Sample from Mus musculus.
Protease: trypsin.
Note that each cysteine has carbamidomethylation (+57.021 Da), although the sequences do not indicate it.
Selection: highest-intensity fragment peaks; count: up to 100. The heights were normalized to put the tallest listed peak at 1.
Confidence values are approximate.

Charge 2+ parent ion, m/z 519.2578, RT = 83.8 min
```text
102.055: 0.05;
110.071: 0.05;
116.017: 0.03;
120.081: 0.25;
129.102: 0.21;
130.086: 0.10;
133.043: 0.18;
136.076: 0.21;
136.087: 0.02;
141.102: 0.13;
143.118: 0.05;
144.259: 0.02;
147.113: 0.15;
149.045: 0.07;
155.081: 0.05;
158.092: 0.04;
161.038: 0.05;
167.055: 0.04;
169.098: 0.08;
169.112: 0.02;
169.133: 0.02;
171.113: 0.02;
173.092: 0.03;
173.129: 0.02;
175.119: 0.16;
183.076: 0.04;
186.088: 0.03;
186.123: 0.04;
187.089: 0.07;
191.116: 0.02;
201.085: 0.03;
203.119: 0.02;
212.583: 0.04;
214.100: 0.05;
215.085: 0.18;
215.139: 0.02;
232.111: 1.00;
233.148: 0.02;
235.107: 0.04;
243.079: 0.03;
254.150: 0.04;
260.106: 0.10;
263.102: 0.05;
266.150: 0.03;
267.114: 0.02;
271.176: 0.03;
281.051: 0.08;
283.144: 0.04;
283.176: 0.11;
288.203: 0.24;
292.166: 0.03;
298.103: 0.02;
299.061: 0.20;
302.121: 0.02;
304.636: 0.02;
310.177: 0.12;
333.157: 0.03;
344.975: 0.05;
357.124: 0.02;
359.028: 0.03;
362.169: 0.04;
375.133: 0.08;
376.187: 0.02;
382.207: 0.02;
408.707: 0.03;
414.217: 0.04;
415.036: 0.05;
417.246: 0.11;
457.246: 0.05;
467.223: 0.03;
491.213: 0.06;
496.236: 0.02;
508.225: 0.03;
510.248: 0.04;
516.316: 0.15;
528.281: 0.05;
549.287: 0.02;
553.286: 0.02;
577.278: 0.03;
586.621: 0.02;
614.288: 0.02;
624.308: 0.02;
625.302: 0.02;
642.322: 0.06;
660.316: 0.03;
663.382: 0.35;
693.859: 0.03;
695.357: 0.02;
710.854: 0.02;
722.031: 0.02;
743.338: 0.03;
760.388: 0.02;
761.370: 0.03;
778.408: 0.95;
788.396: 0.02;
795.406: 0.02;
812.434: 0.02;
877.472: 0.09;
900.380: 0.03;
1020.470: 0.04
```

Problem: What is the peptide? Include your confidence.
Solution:
  CVDFVEIR: 99%

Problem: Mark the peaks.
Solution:
- 175.119: y1
- 288.203: y2
- 417.246: y3
- 516.316: y4
- 663.382: y5
- 778.408: y6
- 877.472: y7
- 260.106: b2
- 375.133: b3
- 158.092: y1-NH3
- 271.176: y2-NH3
- 357.124: b3-H2O
- 133.043: a1
- 232.111: a2
- 510.248: prec-H2O++
- 235.107: internal DF-CO
- 263.102: internal DF
- 362.169: internal VDF
- 376.187: internal FVE
- 491.213: internal DFVE
- 102.055: imm(E)
- 120.081: imm(F)